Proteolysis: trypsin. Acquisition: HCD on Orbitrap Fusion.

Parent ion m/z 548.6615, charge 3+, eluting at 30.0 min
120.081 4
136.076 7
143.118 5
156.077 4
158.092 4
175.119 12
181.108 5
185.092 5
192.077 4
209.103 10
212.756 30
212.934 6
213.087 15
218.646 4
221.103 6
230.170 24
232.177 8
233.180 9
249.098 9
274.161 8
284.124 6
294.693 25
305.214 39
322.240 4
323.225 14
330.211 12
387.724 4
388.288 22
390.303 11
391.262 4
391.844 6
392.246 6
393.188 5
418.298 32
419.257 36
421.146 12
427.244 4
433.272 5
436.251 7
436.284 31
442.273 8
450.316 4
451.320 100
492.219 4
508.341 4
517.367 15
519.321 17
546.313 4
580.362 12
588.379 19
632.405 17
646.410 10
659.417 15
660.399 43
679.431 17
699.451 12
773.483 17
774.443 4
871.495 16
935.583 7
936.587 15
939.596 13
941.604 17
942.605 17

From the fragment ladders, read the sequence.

A precursor at m/z 548.6615 with charge 3+ means a neutral mass of 1642.963 Da.

Start at 19.018 (water plus a proton) and follow the y series from the C-terminus:
y1 451.320: +432.302 = K(+304.21)
y2 588.379: +137.059 = H
y3 659.417: +71.038 = A
y4 774.443: +115.026 = D
y5 871.495: +97.052 = P
What remains between the final y ion and the whole peptide (MH+)? 772.47 = a gap, not read here

The b ions, taken from the N-terminus, build up from a proton (1.007):
b1 419.257: +418.250 = N with the terminal +304.21
b3 660.399: +241.142 = a mass that would fit L/I + Q
b4 773.483: +113.084 = L/I

Reading, N- to C-terminus: [TMTpro]-N<gap 241.142>LPDAHK[TMTpro] (unresolved stretches are given as masses). Each L may be isoleucine.

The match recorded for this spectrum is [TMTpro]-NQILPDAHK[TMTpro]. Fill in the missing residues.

QI accounts for the 241.142 gap (calc. 241.143).
Its calculated mass is 1642.965 Da, and the precursor gives 1642.963.

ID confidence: 0.99
Interpreted peaks:
y1 451.320
y2 588.379
y2++ 294.693
y3 659.417
y3++ 330.211
y4 774.443
y4++ 387.724
y5 871.495
y5++ 436.251
b1 419.257
b3 660.399
b4 773.483
y5-H2O++ 427.244
a1 391.262
a2 519.321
a3 632.405
internal PDA 284.124
intact tag 305.214